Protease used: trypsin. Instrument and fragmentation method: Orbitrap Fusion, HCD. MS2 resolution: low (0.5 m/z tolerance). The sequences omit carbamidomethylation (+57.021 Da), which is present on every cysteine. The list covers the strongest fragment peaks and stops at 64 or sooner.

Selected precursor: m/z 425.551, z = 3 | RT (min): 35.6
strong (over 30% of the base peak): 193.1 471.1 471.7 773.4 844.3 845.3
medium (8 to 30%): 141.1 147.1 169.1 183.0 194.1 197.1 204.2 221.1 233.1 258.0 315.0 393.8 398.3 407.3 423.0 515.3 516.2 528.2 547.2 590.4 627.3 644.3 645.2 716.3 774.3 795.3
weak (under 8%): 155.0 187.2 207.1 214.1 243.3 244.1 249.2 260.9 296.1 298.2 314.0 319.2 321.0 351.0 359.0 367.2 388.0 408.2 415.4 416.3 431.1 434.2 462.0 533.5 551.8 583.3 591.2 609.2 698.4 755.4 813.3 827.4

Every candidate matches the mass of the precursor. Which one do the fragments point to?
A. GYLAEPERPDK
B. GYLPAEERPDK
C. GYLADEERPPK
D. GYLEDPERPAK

Answer: B, GYLPAEERPDK.

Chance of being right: 99%
Fragment annotation:
y1	147.1
a2	193.1
b2	221.1
y2-H2O	244.1
y7++	423.0
y8++	471.1
y4	515.3
y9++	528.2
y10++	609.2
y5-NH3	627.3
y5	644.3
y6	773.4
y6 isotope	774.3
y7-NH3	827.4
y7	844.3
y7 isotope	845.3